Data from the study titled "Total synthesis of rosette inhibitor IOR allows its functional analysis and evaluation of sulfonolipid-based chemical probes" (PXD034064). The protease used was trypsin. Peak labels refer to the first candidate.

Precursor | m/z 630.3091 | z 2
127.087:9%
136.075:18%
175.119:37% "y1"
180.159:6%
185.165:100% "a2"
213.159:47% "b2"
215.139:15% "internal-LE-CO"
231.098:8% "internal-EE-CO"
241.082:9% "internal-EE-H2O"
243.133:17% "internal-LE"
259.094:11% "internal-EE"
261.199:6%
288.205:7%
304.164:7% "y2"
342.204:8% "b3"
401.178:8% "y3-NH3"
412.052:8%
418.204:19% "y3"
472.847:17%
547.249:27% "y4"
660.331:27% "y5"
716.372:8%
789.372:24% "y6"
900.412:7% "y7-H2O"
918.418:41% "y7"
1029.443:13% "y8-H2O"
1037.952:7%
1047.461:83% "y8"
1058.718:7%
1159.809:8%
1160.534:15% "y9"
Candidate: VLEEELENER
Confidence: very high
Mods: none
Backbone bonds with an ion: 9 of 9
Protein's organism: Salpingoeca rosetta
Neutral mass: 1258.604 Da
Stretches of unproven order: none